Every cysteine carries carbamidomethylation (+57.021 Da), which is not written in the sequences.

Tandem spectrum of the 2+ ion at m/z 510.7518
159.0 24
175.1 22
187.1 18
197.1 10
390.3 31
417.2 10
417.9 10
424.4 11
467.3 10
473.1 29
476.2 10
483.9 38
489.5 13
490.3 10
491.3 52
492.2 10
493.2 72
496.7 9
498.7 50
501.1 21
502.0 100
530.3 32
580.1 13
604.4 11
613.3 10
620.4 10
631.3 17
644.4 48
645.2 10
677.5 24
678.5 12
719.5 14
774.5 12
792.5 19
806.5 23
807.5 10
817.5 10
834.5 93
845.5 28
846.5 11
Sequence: SVN(deam)DLTSQR 99%
Molecular formula: C40H69N13O18 | Monoisotopic mass: 1019.4884 Da | Precursor error: +0.7 ppm | Intensity explained: 46% | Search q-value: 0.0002 | Protein match: Myosin-7 (Myh7, Q91Z83) | Protein positions: 1269-1277 | Neutral mass: 1019.489 Da | Residues whose order the peaks leave open: S7-Q8
Labelled peaks: y1 at 175.1, b2 at 187.1, y3 at 390.3, b4 at 417.2, y7++ at 417.9, y8++ at 467.3, y4 at 491.3, y4 M+1 at 492.2, p-H2O++ at 502.0, b5 at 530.3, y5 at 604.4, b6-H2O at 613.3, b6 at 631.3, y6 at 719.5, y7 at 834.5

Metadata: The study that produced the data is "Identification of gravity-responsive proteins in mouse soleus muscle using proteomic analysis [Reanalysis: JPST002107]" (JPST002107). Sample: Mus musculus. Conditions of this sample: strain: C57BL/6J; material: soleus muscle; treatment: hindlimb unloading. enzyme=trypsin. Mass spectrometer used: LTQ Orbitrap Elite. The fragment scans are low resolution (about ±0.5 m/z).